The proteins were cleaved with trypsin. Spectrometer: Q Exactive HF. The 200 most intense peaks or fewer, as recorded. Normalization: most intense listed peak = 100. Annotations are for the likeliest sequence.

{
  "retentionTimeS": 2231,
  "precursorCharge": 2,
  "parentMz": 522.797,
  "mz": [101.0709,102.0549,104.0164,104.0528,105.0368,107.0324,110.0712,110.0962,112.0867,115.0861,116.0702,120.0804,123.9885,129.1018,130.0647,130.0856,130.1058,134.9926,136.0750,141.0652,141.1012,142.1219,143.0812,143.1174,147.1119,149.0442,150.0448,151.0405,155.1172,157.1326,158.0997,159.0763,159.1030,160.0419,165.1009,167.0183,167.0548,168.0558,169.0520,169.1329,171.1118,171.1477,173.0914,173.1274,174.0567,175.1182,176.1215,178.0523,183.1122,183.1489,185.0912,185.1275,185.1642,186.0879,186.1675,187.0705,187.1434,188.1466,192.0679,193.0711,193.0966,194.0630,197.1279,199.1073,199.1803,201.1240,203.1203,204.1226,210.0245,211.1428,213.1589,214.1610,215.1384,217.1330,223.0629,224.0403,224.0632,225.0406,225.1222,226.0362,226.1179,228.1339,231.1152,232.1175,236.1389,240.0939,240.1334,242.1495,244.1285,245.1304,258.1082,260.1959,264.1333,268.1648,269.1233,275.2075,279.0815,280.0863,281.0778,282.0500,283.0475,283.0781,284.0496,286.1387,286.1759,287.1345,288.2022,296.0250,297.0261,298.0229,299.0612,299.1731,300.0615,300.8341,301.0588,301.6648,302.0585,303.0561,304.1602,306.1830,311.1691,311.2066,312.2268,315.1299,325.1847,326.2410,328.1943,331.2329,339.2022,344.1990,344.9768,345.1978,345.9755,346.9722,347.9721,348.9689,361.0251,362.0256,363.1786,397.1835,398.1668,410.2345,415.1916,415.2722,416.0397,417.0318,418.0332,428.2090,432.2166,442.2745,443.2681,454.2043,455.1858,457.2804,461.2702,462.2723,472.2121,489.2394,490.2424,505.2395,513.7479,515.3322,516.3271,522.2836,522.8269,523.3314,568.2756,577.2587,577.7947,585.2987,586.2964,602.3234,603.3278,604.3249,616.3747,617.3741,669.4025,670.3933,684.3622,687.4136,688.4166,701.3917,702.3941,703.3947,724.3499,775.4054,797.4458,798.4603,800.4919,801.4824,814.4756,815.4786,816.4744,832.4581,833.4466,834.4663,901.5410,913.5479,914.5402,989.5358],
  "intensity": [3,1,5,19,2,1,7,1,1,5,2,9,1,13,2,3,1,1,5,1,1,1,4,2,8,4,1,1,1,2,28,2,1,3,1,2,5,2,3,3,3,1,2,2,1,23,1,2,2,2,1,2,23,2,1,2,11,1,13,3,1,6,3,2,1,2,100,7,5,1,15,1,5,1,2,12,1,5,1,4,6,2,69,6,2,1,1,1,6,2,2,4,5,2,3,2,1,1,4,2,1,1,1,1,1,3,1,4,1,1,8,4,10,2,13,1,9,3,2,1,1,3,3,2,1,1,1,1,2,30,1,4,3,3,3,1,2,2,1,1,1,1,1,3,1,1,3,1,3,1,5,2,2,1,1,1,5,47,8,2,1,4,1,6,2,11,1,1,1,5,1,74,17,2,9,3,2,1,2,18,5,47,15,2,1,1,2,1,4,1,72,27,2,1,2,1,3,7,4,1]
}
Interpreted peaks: y1 175.12 | y2 304.16 | y3 432.22 | y4 489.24 | y5 602.32 | y5^2 301.66 | y6 701.39 | y7 814.48 | y8 913.55 | b2 231.12 | b3 344.20 | b4 443.27 | y2-NH3 287.13 | y3-NH3 415.19 | y4-NH3 472.21 | y5-NH3 585.30 | y6-NH3 684.36 | y7-NH3 797.45 | a2 203.12 | a4 415.27 | int LG-CO 143.12 | int LG 171.11 | int VL-CO 185.16 | int GQ 186.09 | int VL 213.16 | int QE 258.11 | int LGQ 299.17 | int VLV 312.23 | int GQE 315.13 | int LVL 326.24 | int LGQE 428.21 | imm(Q) 101.07 | imm(E) 102.05 | imm(M) 104.05 | imm(R-NH3) 112.09 | y1 iso1 176.12 | int VL-CO iso1 186.17 | a2 iso1 204.12 | int VL iso1 214.16 | b2 iso1 232.12 | y4 iso1 490.24 | y5-NH3 iso1 586.30 | y5 iso1 603.33 | y6 iso1 702.39 | y6 iso2 703.39 | y7 iso1 815.48
Plausible peptides:
#1 MVLVLGQER, probability 99%
Modified residues: none
Elemental formula: C45H81N13O13S
Monoisotopic mass: 1043.5798 Da
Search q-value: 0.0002